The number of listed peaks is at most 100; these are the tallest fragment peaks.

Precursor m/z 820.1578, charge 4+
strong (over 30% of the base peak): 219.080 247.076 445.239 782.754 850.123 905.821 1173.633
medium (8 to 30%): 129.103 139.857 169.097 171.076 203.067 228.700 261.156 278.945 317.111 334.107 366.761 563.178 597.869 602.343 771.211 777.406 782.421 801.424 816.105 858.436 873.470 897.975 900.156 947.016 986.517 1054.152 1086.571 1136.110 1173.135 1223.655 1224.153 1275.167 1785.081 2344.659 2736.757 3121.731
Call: DMSDNPATTPNQLVLRHC(+57.02)IQKGGAEVPSNK (confidence 0.90)
PTMs: carbamidomethylation on C18
Formula: C136H225N43O47S2
Intensity explained: 51%
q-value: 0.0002
Protein match: F-box-like/WD repeat-containing protein TBL1XR1 (LOC113492719, A0A7E5VCX7)
Residues: 188-217
Organism: Trichoplusia ni
Observed mass: 3276.602 Da
Order not shown by the fragments: D1-M2, D4-N5, A7-T8, P10-L13, V14-Q20, G23-V26, P27-S28, N29-K30
Fragment annotation:
129.103 y_1-H2O
169.097 internal PA
203.067 internal SD
219.080 a_2
247.076 b_2
261.156 y_2
317.111 internal SDN
334.107 b_3
445.239 y_4
563.178 b_5
782.421 y_21+++
801.424 y_8
816.105 y_22+++
858.436 y_9
873.470 y_24+++
905.821 y_25+++
947.016 y_17++
986.517 y_10
1173.135 y_21++
1223.655 y_22++
1224.153 y_22++ isotope

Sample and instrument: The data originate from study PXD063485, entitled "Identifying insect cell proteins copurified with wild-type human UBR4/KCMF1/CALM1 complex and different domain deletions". The biological source of the sample is Trichoplusia ni. Recorded for this sample: strain: High Five cells; material: purified recombinant human UBR4/KCMF1/CALM1 complex with copurified insect proteins; extract: HisTrap affinity and size-exclusion purification. Protease for the digest: Asp-N. Instrument: Orbitrap Exploris 480, HCD.